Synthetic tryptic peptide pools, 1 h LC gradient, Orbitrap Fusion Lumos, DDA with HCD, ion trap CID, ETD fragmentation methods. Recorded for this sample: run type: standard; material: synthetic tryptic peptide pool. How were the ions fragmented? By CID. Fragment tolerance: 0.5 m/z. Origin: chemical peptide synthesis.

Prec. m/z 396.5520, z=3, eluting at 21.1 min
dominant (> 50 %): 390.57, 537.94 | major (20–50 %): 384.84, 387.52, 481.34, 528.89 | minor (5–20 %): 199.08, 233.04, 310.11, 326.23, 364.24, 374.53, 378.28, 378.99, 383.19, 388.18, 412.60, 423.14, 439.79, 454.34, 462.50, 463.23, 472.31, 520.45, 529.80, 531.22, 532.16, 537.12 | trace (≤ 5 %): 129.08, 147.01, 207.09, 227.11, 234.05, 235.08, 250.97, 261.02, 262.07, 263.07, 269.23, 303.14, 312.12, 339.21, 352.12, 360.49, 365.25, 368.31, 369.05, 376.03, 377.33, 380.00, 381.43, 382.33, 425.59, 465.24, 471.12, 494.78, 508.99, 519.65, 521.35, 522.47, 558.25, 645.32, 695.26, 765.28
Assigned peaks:
* 147.01 = y1
* 199.08 = a2
* 227.11 = b2
* 310.11 = y2
* 326.23 = b6++
* 364.24 = b3
* 374.53 = b7-H2O++ or b7-NH3++
* 390.57 = parent-H2O+++
* 423.14 = y3
* 465.24 = b4
* 481.34 = y8++
* 528.89 = y9-H2O++
* 537.94 = y9++
* 765.28 = b7
Candidates, best first:
1) ILHTGENLYK (tentative, 50%)
2) IIHTGENLYK (tentative, 50%)